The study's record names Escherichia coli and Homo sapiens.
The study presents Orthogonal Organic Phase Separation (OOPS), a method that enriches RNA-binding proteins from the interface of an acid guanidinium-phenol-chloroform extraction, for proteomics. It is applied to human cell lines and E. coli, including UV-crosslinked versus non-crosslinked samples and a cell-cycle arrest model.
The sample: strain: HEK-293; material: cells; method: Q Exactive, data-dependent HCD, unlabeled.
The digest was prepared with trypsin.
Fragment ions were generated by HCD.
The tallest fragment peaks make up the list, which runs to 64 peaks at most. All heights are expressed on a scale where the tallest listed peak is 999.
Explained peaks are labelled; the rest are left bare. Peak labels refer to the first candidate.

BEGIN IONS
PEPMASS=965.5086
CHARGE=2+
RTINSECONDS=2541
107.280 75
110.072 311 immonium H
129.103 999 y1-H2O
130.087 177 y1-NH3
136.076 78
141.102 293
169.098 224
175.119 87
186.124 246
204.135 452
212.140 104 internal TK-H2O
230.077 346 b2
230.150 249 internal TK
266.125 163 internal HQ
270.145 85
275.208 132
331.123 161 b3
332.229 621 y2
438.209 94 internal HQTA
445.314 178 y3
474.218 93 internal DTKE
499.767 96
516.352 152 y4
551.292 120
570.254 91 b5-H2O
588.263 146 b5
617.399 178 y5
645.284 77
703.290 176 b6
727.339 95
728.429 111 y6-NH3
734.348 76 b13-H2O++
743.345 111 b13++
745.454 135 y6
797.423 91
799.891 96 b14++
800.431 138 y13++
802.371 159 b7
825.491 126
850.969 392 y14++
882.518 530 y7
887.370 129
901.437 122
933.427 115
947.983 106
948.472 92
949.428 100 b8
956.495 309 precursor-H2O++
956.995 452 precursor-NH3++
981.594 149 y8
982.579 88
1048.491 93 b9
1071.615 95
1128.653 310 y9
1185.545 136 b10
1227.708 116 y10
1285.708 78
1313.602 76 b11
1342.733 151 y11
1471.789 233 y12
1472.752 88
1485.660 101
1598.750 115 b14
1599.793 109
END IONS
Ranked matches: {"NDTKEDVFVHQTAIK(+57.02)K": 0.40, "NDTKEDVFVHQTAIKK(+57.02)": 0.35}
The fragments leave the site open.